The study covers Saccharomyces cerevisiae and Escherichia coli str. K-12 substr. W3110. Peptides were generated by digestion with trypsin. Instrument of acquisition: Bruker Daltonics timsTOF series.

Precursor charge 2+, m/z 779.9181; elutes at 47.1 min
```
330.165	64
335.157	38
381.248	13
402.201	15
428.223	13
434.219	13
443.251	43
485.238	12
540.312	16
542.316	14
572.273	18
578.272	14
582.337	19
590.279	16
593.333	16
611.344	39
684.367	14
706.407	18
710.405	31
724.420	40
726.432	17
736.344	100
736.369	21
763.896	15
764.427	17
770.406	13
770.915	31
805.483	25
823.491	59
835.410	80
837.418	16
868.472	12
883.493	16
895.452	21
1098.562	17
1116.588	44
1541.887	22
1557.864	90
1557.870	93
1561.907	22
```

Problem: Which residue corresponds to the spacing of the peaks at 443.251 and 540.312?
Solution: The gap comes to 97.061. The residue that fits is proline (P), residue mass 97.053.

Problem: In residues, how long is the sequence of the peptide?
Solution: Residue count: 16.

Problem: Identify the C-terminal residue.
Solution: Glutamine, symbol Q.

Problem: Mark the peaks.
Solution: b3+ 330.17, y3+ 335.16, internal-PAIV 381.25, y4+ 434.22, b4+ 443.25, b5+ 540.31, y6+ 578.27, b6-H2O+ 593.33, b6+ 611.34, b7-H2O+ 706.41, b7+ 724.42, y8+ 736.34, parent-H2O++ 770.92, b8-H2O+ 805.48, b8+ 823.49, y9+ 835.41, y12-H2O+ 1098.56, y12+ 1116.59

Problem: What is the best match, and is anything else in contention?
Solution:
#1 SLELPAIVGTGSVTSQ (near certain)

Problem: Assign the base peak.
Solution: m/z: 736.344 | Ion: y8+ | Description: the last 8 residues (GTGSVTSQ), charge 1+

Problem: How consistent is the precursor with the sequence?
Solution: By calculation the m/z is 779.9198, which means an error of -2.2 ppm.

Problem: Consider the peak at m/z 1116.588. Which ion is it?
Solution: The peak at m/z 1116.588 is assigned to y12+, which represents the last 12 residues (PAIVGTGSVTSQ), charge 1+.

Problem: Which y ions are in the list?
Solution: y3, y4, y6, y8, y9 and y12.